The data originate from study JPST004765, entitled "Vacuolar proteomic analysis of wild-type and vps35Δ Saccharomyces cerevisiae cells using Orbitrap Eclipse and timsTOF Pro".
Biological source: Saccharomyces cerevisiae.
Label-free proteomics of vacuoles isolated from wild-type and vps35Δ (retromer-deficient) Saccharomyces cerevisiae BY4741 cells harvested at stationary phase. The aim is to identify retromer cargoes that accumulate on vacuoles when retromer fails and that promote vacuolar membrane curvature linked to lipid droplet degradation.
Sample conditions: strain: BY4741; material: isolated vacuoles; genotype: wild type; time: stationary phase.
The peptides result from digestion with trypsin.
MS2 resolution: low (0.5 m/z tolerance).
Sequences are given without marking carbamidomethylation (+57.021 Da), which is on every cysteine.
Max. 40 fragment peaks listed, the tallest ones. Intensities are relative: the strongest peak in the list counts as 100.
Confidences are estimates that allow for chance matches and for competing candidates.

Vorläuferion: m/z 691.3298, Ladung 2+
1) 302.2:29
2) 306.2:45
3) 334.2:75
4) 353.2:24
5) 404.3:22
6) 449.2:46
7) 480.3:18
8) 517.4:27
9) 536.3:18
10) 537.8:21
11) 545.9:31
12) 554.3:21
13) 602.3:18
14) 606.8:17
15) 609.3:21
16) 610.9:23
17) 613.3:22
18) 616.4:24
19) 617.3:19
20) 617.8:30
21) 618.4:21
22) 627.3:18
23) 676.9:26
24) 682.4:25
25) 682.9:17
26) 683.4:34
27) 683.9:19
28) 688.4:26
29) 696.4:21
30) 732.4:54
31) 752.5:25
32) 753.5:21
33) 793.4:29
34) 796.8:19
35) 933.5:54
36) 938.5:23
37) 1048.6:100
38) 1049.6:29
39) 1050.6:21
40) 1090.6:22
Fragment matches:
404.3	y3
517.4	y4
732.4	y7
933.5	y9
1048.6	y10
617.8	y11²⁺
334.2	b2
449.2	b3
536.3	b4
613.3	y6-H2O
306.2	a2
682.4	precursor-H2O²⁺
1049.6	y10 13C
Suggested sequence: FWDSNTGGLWAK
P(correct): 0.99
Modifications: none
Calculated monoisotopic mass: 1380.6463 Da
Mass error: -0.9 ppm
Backbone bonds with an ion: 7 of 11
Protein match: Protein RFS1 (RFS1, P38234)
Taxon: Saccharomyces cerevisiae
Neutral mass: 1380.645 Da
Stretches of unproven order: T6-G8, W10-K12